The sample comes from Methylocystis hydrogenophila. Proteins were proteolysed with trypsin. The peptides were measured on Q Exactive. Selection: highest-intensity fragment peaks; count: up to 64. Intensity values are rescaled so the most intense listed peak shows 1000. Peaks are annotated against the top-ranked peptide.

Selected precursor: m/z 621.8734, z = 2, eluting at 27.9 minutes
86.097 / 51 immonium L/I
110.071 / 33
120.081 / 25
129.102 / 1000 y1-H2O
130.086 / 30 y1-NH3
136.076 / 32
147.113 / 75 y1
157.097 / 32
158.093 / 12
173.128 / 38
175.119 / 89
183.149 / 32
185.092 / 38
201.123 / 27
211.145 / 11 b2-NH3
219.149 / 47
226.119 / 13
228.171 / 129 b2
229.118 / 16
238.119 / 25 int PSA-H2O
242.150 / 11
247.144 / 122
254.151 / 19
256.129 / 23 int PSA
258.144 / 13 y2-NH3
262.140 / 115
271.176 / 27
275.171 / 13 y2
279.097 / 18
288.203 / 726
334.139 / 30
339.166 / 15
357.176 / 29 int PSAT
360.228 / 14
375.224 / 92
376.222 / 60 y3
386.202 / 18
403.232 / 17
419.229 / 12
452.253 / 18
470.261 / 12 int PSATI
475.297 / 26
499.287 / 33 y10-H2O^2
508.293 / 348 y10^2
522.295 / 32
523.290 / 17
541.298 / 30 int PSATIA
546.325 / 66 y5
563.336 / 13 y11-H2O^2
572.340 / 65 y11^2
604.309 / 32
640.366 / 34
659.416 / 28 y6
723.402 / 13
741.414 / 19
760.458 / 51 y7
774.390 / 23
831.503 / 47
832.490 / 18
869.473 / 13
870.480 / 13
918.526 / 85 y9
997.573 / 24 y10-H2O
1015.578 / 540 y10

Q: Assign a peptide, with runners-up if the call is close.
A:
* VKPSATIAVTQK (firm)